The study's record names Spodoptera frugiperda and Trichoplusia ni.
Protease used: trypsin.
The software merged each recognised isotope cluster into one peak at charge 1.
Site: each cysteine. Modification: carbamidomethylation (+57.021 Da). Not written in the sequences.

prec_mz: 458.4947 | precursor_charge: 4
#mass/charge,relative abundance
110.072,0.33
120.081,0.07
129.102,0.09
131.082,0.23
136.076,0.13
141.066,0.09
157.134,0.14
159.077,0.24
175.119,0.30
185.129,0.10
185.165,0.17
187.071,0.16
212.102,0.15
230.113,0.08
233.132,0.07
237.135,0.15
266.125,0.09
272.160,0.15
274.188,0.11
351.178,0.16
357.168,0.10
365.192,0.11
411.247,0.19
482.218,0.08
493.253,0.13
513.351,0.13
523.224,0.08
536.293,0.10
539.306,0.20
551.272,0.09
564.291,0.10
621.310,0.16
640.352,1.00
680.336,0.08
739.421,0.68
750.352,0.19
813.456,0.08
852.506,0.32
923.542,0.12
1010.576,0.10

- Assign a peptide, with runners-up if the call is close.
  VQHGAAGEASALVTQHVR, probability 0.99

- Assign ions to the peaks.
  175.119 y1
274.188 y2
411.247 y3
539.306 y4
640.352 y5
739.421 y6
852.506 y7
923.542 y8
1010.576 y9
365.192 b3
493.253 b5
564.291 b6
621.310 b7
750.352 b8
536.293 a6
131.082 int. AS-28
141.066 int. AS-18
157.134 int. AL-28
159.077 int. AS
185.129 int. AL
187.071 int. GE
212.102 int. TQ-18
230.113 int. TQ
237.135 int. HV
266.125 int. QH
272.160 int. SAL
110.072 Imm-H

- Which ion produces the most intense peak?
  That peak, m/z 640.352, is y5: the last 5 residues (TQHVR), charge 1+.

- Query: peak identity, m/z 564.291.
  That's b6 at m/z 564.291, in other words the first 6 residues (VQHGAA), charge 1+.